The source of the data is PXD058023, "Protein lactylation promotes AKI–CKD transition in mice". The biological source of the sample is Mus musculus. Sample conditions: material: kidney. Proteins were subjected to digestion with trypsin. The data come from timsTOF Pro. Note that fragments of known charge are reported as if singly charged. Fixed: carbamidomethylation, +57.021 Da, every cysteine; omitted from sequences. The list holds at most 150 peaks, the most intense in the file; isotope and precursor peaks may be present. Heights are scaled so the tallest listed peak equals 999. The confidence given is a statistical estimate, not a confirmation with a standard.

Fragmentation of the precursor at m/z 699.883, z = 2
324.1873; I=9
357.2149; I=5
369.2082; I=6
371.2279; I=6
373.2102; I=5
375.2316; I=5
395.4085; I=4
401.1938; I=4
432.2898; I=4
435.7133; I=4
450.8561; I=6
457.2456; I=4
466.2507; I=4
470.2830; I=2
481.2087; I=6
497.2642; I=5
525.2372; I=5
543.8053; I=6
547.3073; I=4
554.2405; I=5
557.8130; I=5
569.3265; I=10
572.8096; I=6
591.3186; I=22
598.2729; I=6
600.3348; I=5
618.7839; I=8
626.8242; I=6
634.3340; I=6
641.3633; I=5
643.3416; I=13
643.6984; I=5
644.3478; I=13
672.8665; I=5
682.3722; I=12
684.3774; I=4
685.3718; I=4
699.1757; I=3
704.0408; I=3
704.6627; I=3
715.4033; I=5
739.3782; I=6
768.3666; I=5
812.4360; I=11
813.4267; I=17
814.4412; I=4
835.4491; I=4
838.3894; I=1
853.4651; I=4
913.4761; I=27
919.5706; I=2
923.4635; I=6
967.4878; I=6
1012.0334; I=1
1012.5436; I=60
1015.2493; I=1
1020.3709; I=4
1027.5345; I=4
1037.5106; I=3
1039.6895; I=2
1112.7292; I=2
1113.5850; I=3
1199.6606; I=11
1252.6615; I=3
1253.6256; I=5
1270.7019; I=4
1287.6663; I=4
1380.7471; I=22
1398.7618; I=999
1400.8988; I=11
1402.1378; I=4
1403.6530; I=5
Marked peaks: 432.29 y3, 547.31 y4, 684.38 y5, 812.44 y6, 913.48 y7, 457.25 y7^2, 1012.54 y8, 643.34 y11^2, 715.40 b7, 967.49 b9, 1252.66 b11, 626.82 b11^2, 591.32 y10-NH3^2, 634.33 y11-H2O^2, 369.21 b4-H2O, 569.33 b6-H2O, 1398.76 parent
Sequences that fit:
* LSSVVTQHDAK(hib)K, very low, 35%